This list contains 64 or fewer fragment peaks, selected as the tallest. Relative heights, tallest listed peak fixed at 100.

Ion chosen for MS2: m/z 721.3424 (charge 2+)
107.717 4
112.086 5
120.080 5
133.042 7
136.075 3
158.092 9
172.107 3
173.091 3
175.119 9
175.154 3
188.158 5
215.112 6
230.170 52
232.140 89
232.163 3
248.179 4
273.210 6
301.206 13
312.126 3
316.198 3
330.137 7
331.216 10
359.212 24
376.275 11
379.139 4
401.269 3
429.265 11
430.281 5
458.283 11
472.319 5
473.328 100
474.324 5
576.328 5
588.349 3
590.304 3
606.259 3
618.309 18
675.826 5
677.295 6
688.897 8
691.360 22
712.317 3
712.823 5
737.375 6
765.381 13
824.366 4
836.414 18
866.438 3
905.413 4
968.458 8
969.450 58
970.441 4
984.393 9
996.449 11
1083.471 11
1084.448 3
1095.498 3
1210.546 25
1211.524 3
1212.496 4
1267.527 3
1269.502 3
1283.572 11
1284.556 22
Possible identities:
- [TMT6plex]-EVC[Carbamidomethyl]FAC[Carbamidomethyl]VDGR (0.99)
PTMs: a TMT 6/10/11-plex tag on the N-terminus, carbamidomethylation on C3 and carbamidomethylation on C6
Calculated monoisotopic mass: 1440.6693 Da
Intensity explained: 51%
Bonds covered: 9 of 9
Protein match: Clathrin heavy chain (CLTCL1, A0A8V1A986)
Organism: Gallus gallus
Observed mass: 1440.670 Da
Residues the ladder does not order: none
Fragment ions: 175.119 = y1; 232.140 = y2; 606.259 = y5; 677.295 = y6; 824.366 = y7; 984.393 = y8; 1083.471 = y9; 359.212 = b1; 458.283 = b2; 618.309 = b3; 765.381 = b4; 836.414 = b5; 996.449 = b6; 1095.498 = b7; 1210.546 = b8; 158.092 = y1-NH3; 215.112 = y2-NH3; 330.137 = y3-NH3; 331.216 = a1; 430.281 = a2; 968.458 = a6; 712.823 = precursor-NH3^2; 112.086 = imm R-NH3; 120.080 = imm F; 133.042 = imm C(cam); 230.170 = cleaved tag

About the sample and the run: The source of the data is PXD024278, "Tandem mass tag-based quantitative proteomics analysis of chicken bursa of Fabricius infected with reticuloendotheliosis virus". The sample was obtained from Gallus gallus. Recorded for this sample: strain: specific-pathogen-free chicken; material: bursa of Fabricius; fraction: 8. Proteins were digested with trypsin. Acquired on Q Exactive Plus with HCD.